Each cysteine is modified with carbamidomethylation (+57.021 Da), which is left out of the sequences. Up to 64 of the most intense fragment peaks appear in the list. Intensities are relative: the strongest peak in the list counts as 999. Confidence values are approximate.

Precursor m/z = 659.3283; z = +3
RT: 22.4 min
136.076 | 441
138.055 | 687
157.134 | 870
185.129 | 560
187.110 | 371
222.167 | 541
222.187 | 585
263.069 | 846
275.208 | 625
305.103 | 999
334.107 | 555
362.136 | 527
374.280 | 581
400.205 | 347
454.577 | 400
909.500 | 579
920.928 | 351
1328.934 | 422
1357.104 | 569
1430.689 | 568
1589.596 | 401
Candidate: IAM(ox)DVASSEFYKEDVKK, 90%
PTMs: oxidation on M3
Formula: C87H138N20O30S
Theoretical neutral mass: 1974.9608 Da
Mass error: +1.1 ppm
Intensity explained: 45%
Bond coverage: 5 of 16
Residues whose order the peaks leave open: I1-A2, M3-V5, A6-F10, Y11-D14
Interpreted peaks: {"y2 +KK": 275.208, "y3 +V": 374.280, "y7": 909.500, "y12": 1430.689, "b2 +IA": 185.129, "a2": 157.134, "AM(ox)D internal": 334.107, "M(ox)DV internal": 362.136, "immonium Y": 136.076}

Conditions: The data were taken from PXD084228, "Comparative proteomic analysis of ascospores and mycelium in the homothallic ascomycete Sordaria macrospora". In terms of species, the sample is from Sordaria macrospora. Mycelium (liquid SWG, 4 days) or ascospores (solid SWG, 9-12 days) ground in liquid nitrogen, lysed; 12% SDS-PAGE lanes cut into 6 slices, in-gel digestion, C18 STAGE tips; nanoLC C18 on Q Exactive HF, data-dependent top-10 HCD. Sample conditions: genotype: wild type; medium: SWG medium. Proteolysis was carried out with trypsin. The spectra come from Q Exactive HF, and fragmentation was by HCD.